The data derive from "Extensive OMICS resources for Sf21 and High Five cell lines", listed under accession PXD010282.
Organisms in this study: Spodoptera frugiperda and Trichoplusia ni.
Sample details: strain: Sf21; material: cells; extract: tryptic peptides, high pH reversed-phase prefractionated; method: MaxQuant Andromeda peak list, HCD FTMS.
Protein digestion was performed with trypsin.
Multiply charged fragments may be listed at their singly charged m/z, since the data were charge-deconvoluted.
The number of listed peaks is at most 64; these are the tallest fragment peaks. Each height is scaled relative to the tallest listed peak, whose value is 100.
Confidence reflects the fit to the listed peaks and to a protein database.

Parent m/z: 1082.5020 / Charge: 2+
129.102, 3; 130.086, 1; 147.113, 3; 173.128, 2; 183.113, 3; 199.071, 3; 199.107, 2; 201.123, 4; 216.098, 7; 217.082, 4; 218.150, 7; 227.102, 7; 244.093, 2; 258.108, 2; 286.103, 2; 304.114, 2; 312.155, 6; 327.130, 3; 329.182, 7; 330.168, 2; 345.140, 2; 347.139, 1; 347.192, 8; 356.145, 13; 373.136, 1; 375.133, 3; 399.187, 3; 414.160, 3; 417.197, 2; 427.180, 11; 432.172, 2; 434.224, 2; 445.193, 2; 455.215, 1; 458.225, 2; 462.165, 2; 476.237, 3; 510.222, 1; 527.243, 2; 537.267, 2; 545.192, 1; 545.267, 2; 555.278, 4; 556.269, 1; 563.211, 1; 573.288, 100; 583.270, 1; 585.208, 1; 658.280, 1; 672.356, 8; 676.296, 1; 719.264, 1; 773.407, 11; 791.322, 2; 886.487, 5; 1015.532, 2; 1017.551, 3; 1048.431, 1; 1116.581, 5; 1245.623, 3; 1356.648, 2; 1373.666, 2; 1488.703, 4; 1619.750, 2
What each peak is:
147.113: y1 +K
218.150: y2 +A
347.192: y3 +E
476.237: y4 +E
573.288: y5 +P
672.356: y6 +V
773.407: y7 +T
886.487: y8 +I
1015.532: y9 +E
1116.581: y10 +T
1245.623: y11 +E
1373.666: y12 +Q
1488.703: y13 +D
1619.750: y14 +M
201.123: b2 +LS
330.168: b3 +E
417.197: b4 +S
676.296: b6 +QM
791.322: b7 +D
1048.431: b9 +QE
129.102: y1-H2O
130.086: y1-NH3
329.182: y3-H2O
458.225: y4-H2O
555.278: y5-H2O
1356.648: y12-NH3
183.113: b2-H2O
312.155: b3-H2O
399.187: b4-H2O
527.243: b5-H2O
658.280: b6-H2O
173.128: a2
199.071: internal SE-H2O
199.107: internal PE-CO
216.098: internal SQ
217.082: internal SE
227.102: internal PE
244.093: internal DQ
258.108: internal QE
286.103: internal SES-H2O
304.114: internal SES
327.130: internal ESQ-H2O
345.140: internal ESQ
347.139: internal SQM
356.145: internal PEE
373.136: internal DQE
375.133: internal QMD
427.180: internal PEEA
432.172: internal SESQ
455.215: internal VPEE
462.165: internal SQMD
Peptide matches:
1. LSESQMDQETEITVPEEAK | confident
Monoisotopic mass: 2162.9889 Da
Precursor error: +0.2 ppm
Matched intensity: 93%
Backbone bonds with an ion: 17 of 18
Measured neutral mass: 2162.989 Da
Residues whose order the peaks leave open: L1-S2